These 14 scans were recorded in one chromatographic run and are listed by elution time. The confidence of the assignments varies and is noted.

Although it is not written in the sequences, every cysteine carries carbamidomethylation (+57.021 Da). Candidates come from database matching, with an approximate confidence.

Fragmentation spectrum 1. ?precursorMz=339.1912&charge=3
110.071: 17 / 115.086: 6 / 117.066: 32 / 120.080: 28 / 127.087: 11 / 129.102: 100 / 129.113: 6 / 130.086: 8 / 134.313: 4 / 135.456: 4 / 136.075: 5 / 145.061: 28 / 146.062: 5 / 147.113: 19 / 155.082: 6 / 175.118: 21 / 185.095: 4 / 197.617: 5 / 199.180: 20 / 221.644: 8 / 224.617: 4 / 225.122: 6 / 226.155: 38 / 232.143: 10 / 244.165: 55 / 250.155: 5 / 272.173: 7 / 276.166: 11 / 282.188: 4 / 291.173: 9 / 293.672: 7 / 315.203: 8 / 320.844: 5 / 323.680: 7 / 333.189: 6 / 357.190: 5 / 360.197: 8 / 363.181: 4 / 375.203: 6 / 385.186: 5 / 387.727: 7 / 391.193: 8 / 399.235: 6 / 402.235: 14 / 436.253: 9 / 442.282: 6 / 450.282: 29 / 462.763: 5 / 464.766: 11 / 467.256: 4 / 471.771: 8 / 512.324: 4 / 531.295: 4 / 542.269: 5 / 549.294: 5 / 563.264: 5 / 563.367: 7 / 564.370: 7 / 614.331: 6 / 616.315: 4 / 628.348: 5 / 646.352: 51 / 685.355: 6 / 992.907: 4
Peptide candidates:
* SGPKPFSAPK	very high
Source protein: Adenylyl cyclase-associated protein (Cap1, G3HN88); Organism: Cricetulus griseus
Fragment annotation: 147.113 = y1, 244.165 = y2, 315.203 = y3, 402.235 = y4, 549.294 = y5, 646.352 = y6, 323.680 = y6++, 387.727 = y7++, 436.253 = y8++, 291.173 = y8+++, 464.766 = y9++, 145.061 = b2, 467.256 = b5, 614.331 = b6, 129.102 = y1-H2O, 130.086 = y1-NH3, 226.155 = y2-H2O, 531.295 = y5-H2O, 628.348 = y6-H2O, 117.066 = a2, 333.189 = p-H2O+++, 120.080 = Imm-F, 146.062 = b2 isotope

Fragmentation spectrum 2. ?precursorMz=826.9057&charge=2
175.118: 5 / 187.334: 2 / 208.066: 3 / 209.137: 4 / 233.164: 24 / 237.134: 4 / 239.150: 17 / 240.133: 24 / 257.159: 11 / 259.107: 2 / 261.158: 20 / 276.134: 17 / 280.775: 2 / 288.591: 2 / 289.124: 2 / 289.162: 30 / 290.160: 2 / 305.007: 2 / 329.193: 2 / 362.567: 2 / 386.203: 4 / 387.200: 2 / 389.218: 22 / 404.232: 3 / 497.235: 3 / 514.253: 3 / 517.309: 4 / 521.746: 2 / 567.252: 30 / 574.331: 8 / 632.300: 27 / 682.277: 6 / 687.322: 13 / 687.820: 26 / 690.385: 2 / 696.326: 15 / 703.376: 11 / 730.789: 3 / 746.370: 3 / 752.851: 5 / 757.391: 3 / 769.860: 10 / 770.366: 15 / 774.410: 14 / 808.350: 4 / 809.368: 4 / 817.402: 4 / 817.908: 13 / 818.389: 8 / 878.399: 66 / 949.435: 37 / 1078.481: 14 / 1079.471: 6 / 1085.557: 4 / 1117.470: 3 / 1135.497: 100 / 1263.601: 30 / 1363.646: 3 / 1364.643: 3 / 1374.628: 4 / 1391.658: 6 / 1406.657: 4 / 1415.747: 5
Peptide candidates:
* IFQKGEAPVDYDGGR selected as M+1	very high
Fragment annotation: 175.118 = y1, 289.162 = y3, 567.252 = y5, 682.277 = y6, 878.399 = y8, 949.435 = y9, 1078.481 = y10, 1135.497 = y11, 1263.601 = y12, 632.300 = y12++, 1391.658 = y13, 696.326 = y13++, 769.860 = y14++, 261.158 = b2, 389.218 = b3, 517.309 = b4, 574.331 = b5, 703.376 = b6, 774.410 = b7, 1085.557 = b10, 1363.646 = b12, 1117.470 = y11-H2O, 1374.628 = y13-NH3, 687.322 = y13-H2O++, 687.820 = y13-NH3++, 757.391 = b7-NH3, 233.164 = a2, 817.402 = p-H2O++, 257.159 = internal QK, 276.134 = internal FQ, 386.203 = internal KGEA, 770.366 = y14++ isotope, 817.908 = p-H2O++ isotope, 1364.643 = b12 isotope

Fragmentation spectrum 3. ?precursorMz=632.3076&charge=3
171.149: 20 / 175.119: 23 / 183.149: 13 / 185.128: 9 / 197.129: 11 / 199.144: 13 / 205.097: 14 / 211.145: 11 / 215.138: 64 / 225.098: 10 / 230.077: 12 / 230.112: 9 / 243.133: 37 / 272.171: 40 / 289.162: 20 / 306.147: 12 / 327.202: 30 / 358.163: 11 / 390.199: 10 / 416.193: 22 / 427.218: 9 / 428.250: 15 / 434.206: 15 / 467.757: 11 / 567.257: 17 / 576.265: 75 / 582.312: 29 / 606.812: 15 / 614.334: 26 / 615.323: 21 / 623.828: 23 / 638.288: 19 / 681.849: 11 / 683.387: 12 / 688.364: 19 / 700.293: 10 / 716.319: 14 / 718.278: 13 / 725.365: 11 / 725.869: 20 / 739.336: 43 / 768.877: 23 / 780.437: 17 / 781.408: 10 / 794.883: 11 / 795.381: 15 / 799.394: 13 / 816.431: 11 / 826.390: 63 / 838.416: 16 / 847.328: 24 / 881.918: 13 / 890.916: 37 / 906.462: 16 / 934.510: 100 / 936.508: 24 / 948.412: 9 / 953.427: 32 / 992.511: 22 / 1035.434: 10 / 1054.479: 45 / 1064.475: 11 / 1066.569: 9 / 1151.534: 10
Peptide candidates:
* IEDSSGFSHPGPPPLNSR selected as M+1	very high
Fragment annotation: 175.119 = y1, 683.387 = y6, 780.437 = y7, 934.510 = y9, 467.757 = y9++, 681.849 = y13++, 725.365 = y14++, 768.877 = y15++, 826.390 = y16++, 890.916 = y17++, 243.133 = b2, 358.163 = b3, 881.918 = y17-H2O++, 215.138 = a2, 725.869 = y14++ isotope

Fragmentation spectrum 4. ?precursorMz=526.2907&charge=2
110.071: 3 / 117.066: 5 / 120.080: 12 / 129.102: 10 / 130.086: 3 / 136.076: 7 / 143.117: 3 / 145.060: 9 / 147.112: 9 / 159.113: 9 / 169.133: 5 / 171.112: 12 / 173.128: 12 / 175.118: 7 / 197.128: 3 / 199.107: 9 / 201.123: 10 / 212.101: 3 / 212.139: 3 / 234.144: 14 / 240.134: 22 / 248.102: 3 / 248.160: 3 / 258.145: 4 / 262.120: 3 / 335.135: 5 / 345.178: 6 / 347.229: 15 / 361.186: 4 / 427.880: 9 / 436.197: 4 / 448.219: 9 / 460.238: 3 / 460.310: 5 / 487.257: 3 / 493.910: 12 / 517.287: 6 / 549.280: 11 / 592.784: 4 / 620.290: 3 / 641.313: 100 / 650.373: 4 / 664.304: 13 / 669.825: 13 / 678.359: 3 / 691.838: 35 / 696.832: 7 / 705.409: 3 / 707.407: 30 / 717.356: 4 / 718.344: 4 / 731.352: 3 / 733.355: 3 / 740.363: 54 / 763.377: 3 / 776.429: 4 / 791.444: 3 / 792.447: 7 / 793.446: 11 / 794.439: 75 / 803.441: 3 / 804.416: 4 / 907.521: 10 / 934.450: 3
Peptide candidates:
* GSLSGW(+3.99)ILSK	high
Fragment annotation: 147.112 = y1, 234.144 = y2, 347.229 = y3, 460.310 = y4, 707.407 = y6, 794.439 = y7, 907.521 = y8, 145.060 = b2, 258.145 = b3, 345.178 = b4, 129.102 = y1-H2O, 130.086 = y1-NH3, 776.429 = y7-H2O, 240.134 = b3-H2O, 117.066 = a2, 517.287 = p-H2O++, 335.135 = internal SGW(+3.99), 361.186 = internal GW(+3.99)I, 448.219 = internal LSGW(+3.99)

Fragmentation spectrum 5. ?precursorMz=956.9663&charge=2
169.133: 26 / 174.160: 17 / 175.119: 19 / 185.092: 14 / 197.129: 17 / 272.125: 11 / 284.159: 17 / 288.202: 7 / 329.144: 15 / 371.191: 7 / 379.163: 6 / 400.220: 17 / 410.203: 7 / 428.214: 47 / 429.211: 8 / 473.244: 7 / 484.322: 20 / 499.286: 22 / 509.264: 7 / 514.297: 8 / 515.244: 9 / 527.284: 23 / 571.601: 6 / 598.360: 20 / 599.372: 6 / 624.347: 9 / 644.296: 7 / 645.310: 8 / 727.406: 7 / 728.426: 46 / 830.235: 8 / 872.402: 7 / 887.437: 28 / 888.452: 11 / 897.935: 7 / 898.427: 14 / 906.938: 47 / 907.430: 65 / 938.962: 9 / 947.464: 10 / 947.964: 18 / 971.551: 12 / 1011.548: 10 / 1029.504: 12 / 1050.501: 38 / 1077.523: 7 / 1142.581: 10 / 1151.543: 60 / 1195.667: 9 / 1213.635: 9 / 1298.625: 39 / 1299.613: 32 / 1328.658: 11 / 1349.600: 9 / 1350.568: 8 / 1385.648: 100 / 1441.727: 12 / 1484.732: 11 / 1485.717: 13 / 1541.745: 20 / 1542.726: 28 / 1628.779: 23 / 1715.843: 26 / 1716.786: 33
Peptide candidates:
* VPSSGVSFTYCENPVLR selected as M+1	very high
Fragment annotation: 175.119 = y1, 288.202 = y2, 484.322 = y4, 598.360 = y5, 727.406 = y6, 887.437 = y7, 1050.501 = y8, 1151.543 = y9, 1298.625 = y10, 1385.648 = y11, 1484.732 = y12, 1541.745 = y13, 1628.779 = y14, 906.938 = y16++, 197.129 = b2, 284.159 = b3, 371.191 = b4, 428.214 = b5, 527.284 = b6, 897.935 = y16-H2O++, 898.427 = y16-NH3++, 410.203 = b5-H2O, 509.264 = b6-H2O, 169.133 = a2, 400.220 = a5, 499.286 = a6, 947.464 = p-H2O++, 947.964 = p-NH3++, 185.092 = internal PS, 272.125 = internal PSS, 329.144 = internal PSSG, 515.244 = internal PSSGVS

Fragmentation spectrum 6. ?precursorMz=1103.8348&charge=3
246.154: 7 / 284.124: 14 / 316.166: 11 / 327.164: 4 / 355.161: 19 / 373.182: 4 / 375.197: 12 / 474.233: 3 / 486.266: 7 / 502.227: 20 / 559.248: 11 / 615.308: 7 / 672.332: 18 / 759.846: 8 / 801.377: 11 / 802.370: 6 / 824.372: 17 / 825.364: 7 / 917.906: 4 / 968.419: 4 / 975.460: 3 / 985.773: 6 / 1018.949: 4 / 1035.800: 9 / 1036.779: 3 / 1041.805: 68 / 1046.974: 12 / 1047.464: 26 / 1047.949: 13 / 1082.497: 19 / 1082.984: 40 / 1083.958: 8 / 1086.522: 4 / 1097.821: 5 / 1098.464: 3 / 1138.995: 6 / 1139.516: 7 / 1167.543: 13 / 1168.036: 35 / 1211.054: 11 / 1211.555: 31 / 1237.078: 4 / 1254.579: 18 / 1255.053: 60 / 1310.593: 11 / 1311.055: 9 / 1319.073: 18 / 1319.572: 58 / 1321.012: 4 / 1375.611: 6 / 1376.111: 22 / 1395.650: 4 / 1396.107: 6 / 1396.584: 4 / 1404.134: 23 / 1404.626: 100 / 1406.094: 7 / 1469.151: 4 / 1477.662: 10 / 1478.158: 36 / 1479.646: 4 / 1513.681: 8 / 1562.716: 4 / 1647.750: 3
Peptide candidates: none found

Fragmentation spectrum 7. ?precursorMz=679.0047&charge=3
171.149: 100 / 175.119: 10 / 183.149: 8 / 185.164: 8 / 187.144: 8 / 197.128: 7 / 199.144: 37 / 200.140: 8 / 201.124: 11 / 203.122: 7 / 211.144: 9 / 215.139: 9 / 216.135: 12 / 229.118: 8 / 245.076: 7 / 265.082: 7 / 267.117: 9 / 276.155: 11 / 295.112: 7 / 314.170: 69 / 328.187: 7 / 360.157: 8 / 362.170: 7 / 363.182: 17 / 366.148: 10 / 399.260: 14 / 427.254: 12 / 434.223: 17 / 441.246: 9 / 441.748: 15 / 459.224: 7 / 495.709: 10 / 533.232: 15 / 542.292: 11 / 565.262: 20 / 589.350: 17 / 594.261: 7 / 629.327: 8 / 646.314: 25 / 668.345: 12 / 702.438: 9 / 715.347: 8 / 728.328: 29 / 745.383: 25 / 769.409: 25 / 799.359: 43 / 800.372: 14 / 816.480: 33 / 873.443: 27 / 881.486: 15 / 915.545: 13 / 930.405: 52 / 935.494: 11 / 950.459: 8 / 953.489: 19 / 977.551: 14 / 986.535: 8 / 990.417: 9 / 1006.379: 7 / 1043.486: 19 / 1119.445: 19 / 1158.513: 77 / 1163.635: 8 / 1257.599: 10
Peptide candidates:
* IPHFGYCDEVNLTELVK selected as M+1	high
Fragment annotation: 589.350 = y5, 702.438 = y6, 816.480 = y7, 915.545 = y8, 211.144 = b2, 715.347 = b6, 990.417 = b8, 495.709 = b8++, 1119.445 = b9, 183.149 = a2

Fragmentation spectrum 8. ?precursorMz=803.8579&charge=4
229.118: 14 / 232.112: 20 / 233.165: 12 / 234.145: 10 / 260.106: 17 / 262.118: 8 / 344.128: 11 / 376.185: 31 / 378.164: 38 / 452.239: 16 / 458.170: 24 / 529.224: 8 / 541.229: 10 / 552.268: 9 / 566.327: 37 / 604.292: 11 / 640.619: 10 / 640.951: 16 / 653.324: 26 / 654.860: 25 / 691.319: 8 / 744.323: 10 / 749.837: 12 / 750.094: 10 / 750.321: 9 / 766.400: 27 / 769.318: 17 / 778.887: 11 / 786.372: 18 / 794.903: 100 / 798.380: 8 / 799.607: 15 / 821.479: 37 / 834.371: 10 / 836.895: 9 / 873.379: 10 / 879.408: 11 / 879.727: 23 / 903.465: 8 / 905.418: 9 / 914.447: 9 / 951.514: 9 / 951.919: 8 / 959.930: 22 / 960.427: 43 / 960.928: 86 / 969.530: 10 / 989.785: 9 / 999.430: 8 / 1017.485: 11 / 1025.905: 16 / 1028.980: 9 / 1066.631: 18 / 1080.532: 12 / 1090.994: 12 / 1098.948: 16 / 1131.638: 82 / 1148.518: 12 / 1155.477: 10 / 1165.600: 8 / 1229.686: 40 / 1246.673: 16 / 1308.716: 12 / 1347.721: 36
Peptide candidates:
* TDGGFVHSDGAISCHDMFDFLHLTGGGYAK	low
Fragment annotation: 552.268 = y6, 653.324 = y7, 766.400 = y8, 903.465 = y9, 452.239 = y9++, 778.887 = y14++, 879.408 = y24+++, 749.837 = y28++++, 1098.948 = b20++, 1155.477 = b21++, 799.607 = p-NH3++++, 750.094 = y28++++ isotope

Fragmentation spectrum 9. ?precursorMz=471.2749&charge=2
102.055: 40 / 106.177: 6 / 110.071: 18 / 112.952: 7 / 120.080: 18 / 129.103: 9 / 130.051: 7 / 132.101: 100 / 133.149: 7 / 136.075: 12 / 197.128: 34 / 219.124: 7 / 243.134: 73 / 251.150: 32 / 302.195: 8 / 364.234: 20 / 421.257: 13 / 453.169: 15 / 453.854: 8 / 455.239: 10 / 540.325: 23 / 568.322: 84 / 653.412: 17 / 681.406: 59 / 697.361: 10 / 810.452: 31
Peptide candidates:
* LHLGFIEI	very high
Fragment annotation: 132.101 = y1, 251.150 = b2, 364.234 = b3, 421.257 = b4, 568.322 = b5, 681.406 = b6, 810.452 = b7, 243.134 = y2-H2O, 540.325 = a5, 653.412 = a6, 455.239 = internal HLGF, 102.055 = Imm-E, 110.071 = Imm-H, 120.080 = Imm-F

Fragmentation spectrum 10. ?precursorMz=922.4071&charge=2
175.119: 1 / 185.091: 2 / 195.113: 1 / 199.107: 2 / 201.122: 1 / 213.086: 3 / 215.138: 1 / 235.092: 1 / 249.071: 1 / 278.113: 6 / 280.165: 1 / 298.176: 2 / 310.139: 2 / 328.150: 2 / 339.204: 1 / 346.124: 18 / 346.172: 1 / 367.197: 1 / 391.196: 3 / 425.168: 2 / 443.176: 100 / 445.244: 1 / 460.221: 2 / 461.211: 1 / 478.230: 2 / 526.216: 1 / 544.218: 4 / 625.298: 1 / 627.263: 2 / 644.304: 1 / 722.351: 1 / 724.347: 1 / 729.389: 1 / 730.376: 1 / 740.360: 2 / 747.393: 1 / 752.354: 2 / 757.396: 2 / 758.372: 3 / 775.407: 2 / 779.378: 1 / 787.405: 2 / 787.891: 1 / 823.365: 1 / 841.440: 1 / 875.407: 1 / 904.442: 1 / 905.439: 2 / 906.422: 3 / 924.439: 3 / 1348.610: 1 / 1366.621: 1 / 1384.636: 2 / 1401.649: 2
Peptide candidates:
* YNLSPSIFFCATPPDD	very high
Source protein: Sorbitol dehydrogenase (Sord, G3H0S4); Organism: Cricetulus griseus
Fragment annotation: 249.071 = y2, 346.124 = y3, 443.176 = y4, 544.218 = y5, 278.113 = b2, 391.196 = b3, 478.230 = b4, 775.407 = b7, 1401.649 = b12, 425.168 = y4-H2O, 526.216 = y5-H2O, 460.221 = b4-H2O, 644.304 = b6-H2O, 757.396 = b7-H2O, 758.372 = b7-NH3, 905.439 = b8-NH3, 1384.636 = b12-NH3, 185.091 = internal SP, 195.113 = internal PP, 199.107 = internal TP, 201.122 = internal LS, 213.086 = internal PD, 280.165 = internal LSP-H2O, 298.176 = internal LSP, 310.139 = internal PPD, 367.197 = internal ATPP, 445.244 = internal PSIF

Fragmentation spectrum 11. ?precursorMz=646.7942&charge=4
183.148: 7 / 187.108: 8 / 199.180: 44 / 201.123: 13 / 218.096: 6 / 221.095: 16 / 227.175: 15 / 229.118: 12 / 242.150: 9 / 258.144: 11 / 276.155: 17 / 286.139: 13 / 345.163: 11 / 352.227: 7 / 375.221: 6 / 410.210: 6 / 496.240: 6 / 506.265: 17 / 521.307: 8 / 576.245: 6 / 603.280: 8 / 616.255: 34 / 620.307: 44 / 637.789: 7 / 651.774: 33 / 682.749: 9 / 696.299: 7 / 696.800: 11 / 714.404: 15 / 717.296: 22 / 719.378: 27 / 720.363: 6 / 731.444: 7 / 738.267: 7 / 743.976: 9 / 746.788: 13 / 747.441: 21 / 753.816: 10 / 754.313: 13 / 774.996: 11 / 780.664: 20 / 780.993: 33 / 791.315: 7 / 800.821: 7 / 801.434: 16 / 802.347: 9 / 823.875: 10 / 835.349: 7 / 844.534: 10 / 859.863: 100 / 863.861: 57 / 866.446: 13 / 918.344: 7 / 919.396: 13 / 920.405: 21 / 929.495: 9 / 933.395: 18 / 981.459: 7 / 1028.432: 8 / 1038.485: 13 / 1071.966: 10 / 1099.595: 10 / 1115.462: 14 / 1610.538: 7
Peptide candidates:
* ILQSSSEIGYDAMLGDFVNMVEK with a calcium ion in place of two protons (+37.947 Da) (unlocalised)	high
Fragment annotation: 276.155 = y2, 375.221 = y3, 506.265 = y4, 620.307 = y5, 719.378 = y6, 866.446 = y7, 981.459 = y8, 1038.485 = y9, 753.816 = y13++, 835.349 = y14++, 863.861 = y15++, 920.405 = y16++, 1028.432 = y18++, 1071.966 = y19++, 1115.462 = y20++, 227.175 = b2, 258.144 = y2-H2O, 603.280 = y5-NH3, 199.180 = a2, 286.139 = internal LGD, 754.313 = y13++ isotope

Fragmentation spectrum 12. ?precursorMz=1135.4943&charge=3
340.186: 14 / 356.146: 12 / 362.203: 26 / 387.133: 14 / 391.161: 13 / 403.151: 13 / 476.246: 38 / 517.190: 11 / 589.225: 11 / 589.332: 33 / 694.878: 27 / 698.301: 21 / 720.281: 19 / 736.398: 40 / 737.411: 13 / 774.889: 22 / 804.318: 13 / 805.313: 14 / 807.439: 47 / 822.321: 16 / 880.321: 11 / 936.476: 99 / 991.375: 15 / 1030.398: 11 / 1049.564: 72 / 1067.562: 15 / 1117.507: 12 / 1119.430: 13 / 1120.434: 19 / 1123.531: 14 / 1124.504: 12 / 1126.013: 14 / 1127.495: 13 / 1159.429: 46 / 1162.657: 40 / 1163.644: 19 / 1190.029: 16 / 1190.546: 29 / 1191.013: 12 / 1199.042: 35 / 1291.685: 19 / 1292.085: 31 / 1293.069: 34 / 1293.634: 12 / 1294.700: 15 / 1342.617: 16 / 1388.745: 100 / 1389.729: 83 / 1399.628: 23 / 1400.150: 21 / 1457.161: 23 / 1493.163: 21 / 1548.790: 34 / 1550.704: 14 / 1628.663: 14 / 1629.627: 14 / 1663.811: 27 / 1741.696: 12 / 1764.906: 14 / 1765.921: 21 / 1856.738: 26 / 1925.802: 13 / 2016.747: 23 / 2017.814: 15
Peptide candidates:
* GFTDADNTWEPEENLDCPELIEAFLNSQK + a sodium ion in place of a proton (+21.982 Da) (site open)	high
Fragment annotation: 362.203 = y3, 476.246 = y4, 589.332 = y5, 736.398 = y6, 807.439 = y7, 936.476 = y8, 1049.564 = y9, 1162.657 = y10, 1291.685 = y11, 1388.745 = y12, 694.878 = y12++, 1548.790 = y13, 774.889 = y13++, 1663.811 = y14, 1123.531 = y19++, 1199.042 = y20++, 1292.085 = y21++, 1342.617 = y22++, 1399.628 = y23++, 1457.161 = y24++, 822.321 = b8, 1159.429 = b10, 1741.696 = b15, 1856.738 = b16, 2016.747 = b17, 1190.029 = y20-H2O++, 1190.546 = y20-NH3++, 589.225 = b6-H2O, 804.318 = b8-H2O, 805.313 = b8-NH3, 991.375 = b9-NH3, 340.186 = internal PEL, 356.146 = internal PEE, 387.133 = internal CPE, 698.301 = internal PEENLD

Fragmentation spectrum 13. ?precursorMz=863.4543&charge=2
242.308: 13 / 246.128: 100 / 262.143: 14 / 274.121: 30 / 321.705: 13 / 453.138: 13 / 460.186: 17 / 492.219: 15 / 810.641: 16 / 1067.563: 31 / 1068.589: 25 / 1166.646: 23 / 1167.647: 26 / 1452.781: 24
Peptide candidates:
* CIADVVSLFITIMDK selected as M+1	high
Source protein: Vacuolar protein sorting-associated protein 28 homolog (Vps28, G3HWL5); Organism: Cricetulus griseus
Fragment annotation: 262.143 = y2, 1067.563 = y9, 1166.646 = y10, 274.121 = b2, 460.186 = b4, 246.128 = a2, 1167.647 = y10 isotope

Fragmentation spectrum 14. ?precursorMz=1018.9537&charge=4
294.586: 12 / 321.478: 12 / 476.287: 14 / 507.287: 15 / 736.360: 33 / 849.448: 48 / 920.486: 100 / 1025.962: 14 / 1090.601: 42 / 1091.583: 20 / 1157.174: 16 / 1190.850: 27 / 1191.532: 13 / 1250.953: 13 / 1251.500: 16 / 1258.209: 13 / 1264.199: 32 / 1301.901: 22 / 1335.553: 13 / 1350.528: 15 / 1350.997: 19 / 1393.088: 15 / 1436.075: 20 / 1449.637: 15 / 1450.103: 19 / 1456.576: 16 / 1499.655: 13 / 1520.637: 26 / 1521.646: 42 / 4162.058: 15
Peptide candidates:
* GILGYTEDQVVSCDFNSDSHSSTFDAGAGIALNDNFVK + a sodium ion in place of a proton (+21.982 Da) (site open)	low
Fragment annotation: 507.287 = y4, 736.360 = y6, 849.448 = y7, 920.486 = y8, 1090.601 = y10, 1449.637 = y27++, 1456.576 = b27++, 1520.637 = b29++

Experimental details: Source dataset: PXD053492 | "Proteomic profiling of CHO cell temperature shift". Species of origin: Cricetulus griseus. The sample: strain: CHO-K1 (monoclonal antibody producing); material: cells; medium: SFM-II; treatment: 37 °C (no shift). Protease for the digest: trypsin. The fragmentation method was HCD, and the measurements were made on Orbitrap Eclipse.